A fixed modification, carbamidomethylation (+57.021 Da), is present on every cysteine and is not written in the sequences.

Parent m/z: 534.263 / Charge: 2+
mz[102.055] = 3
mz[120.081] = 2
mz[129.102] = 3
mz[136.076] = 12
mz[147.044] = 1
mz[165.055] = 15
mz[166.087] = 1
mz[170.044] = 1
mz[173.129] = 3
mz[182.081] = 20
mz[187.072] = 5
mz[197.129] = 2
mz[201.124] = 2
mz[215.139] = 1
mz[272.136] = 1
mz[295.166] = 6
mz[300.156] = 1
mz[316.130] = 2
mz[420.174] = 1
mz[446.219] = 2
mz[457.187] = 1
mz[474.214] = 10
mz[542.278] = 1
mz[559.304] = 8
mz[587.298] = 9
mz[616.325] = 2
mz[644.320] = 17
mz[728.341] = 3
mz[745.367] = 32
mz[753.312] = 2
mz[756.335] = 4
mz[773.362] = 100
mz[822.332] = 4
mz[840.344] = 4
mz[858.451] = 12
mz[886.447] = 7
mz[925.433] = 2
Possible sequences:
#1 RDAMIGEIY [secure]
Mods: none | Formula: C46H74N12O15S | Theoretical neutral mass: 1066.5117 Da | Backbone bonds with an ion: 6 of 8 | Protein's organism: Caenorhabditis elegans
Explained peaks:
imm E: 102.055
imm Y: 136.076
y1: 182.081
internal DA: 187.072
b2: 272.136
y2: 295.166
internal IGE: 300.156
a4: 446.219
b4-NH3: 457.187
b4: 474.214
a5: 559.304
b5: 587.298
a6: 616.325
b6: 644.320
a7: 745.367
b7-NH3: 756.335
b7: 773.362
a8: 858.451
b8: 886.447

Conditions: This sample is of Caenorhabditis elegans origin. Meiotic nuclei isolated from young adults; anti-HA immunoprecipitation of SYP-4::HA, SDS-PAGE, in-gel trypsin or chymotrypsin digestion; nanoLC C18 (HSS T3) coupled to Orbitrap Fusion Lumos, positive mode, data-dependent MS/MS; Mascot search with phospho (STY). Experimental condition: strain: syp-4::ha(ie29); gfp::cosa-1(meIs8); genotype: HA-tagged SYP-4, GFP-tagged COSA-1; material: meiotic nuclei from germline; time: young adult (48 hours after L1); medium: peptone-enriched nematode growth medium with E. coli OP50; treatment: bait: anti-HA antibody (SYP-4::HA); extract: anti-HA immunoprecipitation, in-gel digestion. Protease: chymotrypsin.